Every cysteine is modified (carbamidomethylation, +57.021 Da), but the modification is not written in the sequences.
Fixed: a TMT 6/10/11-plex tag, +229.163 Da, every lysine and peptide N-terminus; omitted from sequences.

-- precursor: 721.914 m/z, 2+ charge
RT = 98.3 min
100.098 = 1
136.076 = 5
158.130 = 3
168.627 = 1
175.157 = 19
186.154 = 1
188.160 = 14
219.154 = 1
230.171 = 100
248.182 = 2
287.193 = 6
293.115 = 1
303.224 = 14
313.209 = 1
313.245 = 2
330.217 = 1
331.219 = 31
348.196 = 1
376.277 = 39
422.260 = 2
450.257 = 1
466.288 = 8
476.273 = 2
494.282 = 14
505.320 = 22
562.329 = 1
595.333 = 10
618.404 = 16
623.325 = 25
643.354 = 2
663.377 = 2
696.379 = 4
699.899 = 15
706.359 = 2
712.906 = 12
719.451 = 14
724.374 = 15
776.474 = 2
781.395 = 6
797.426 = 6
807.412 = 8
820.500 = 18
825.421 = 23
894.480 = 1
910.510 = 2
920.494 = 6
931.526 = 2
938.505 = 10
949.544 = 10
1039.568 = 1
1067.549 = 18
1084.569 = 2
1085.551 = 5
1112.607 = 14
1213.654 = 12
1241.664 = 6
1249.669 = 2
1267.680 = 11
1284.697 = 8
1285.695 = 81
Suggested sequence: TYETTLEK - 99%
Calculated monoisotopic mass: 1441.8070 Da | Explained intensity: 68% | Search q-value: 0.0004 | Protein: Albumin (ALB, P02768) | Species: Homo sapiens | Order not fixed by the main ion series: none
Ion assignments:
100.098 = 1 (none)
136.076 = 5 (imm. Y)
158.130 = 3 (none)
168.627 = 1 (none)
175.157 = 19 (none)
186.154 = 1 (none)
188.160 = 14 (none)
219.154 = 1 (none)
230.171 = 100 (tag ion)
248.182 = 2 (none)
287.193 = 6 (none)
293.115 = 1 (internal-YE)
303.224 = 14 (a1)
313.209 = 1 (none)
313.245 = 2 (none)
330.217 = 1 (none)
331.219 = 31 (b1)
348.196 = 1 (none)
376.277 = 39 (y1)
422.260 = 2 (none)
450.257 = 1 (none)
466.288 = 8 (a2)
476.273 = 2 (b2-H2O)
494.282 = 14 (b2)
505.320 = 22 (y2)
562.329 = 1 (none)
595.333 = 10 (a3)
618.404 = 16 (y3)
623.325 = 25 (b3)
643.354 = 2 (none)
663.377 = 2 (none)
696.379 = 4 (a4)
699.899 = 15 (none)
706.359 = 2 (b4-H2O)
712.906 = 12 (precursor-H2O^2)
719.451 = 14 (y4)
724.374 = 15 (b4)
776.474 = 2 (none)
781.395 = 6 (none)
797.426 = 6 (a5)
807.412 = 8 (b5-H2O)
820.500 = 18 (y5)
825.421 = 23 (b5)
894.480 = 1 (none)
910.510 = 2 (a6)
920.494 = 6 (b6-H2O)
931.526 = 2 (y6-H2O)
938.505 = 10 (b6)
949.544 = 10 (y6)
1039.568 = 1 (none)
1067.549 = 18 (b7)
1084.569 = 2 (none)
1085.551 = 5 (none)
1112.607 = 14 (y7)
1213.654 = 12 (none)
1241.664 = 6 (none)
1249.669 = 2 (none)
1267.680 = 11 (none)
1284.697 = 8 (none)
1285.695 = 81 (none)

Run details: The sample was sourced from Mus musculus. The digest was prepared with trypsin. Analysis was carried out on Q Exactive HF.